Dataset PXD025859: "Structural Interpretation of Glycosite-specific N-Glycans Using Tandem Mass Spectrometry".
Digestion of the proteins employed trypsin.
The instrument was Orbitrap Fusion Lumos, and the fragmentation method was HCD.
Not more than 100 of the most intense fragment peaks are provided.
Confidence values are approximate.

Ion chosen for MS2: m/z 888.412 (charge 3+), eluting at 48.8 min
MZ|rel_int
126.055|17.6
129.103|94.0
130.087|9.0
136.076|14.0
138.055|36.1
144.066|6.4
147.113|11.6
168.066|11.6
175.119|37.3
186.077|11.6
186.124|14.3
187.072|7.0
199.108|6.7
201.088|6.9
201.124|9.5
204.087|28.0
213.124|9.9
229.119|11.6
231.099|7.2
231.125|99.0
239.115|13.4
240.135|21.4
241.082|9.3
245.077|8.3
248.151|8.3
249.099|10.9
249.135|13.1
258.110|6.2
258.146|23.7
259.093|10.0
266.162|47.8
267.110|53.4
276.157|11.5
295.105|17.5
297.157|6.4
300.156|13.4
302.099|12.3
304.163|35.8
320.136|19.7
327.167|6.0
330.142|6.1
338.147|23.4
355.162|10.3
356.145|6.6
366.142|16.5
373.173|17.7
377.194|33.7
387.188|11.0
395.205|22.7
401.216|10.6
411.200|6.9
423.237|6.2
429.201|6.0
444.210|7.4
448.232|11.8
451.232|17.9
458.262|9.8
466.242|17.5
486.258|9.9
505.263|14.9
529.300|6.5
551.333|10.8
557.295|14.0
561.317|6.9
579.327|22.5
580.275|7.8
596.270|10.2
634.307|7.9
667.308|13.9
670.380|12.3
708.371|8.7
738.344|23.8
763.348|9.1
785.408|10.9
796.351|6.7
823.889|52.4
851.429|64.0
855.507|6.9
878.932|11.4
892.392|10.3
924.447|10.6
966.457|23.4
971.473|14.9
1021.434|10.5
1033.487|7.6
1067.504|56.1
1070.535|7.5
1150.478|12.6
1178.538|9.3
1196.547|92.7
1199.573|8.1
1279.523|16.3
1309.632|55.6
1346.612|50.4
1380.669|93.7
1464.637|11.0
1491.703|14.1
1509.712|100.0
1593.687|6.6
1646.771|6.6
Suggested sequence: KEDIAIN[Deamidated]GEVEGKEEEEQ[Deamidated]ETQEK
Probability correct: 98%
Molecular formula: C109H175N27O50 | Explained intensity: 21% | Cleavages seen: 18 of 22 | Stretches of unproven order: K1-E2, G8-E9, G12-K13, T20-Q21
Matched peaks:
147.113: y1
276.157: y2
505.263: y4
634.307: y5
763.348: y6
892.392: y7
1021.434: y8
1150.478: y9
1279.523: y10
1464.637: y12
1593.687: y13
258.146: b2
373.173: b3
486.258: b4
557.295: b5
670.380: b6
785.408: b7
971.473: b9
1070.535: b10
1199.573: b11
129.103: y1-H2O
130.087: y1-NH3
387.188: y3-NH3
240.135: b2-H2O
355.162: b3-H2O
356.145: b3-NH3
458.262: a4
529.300: a5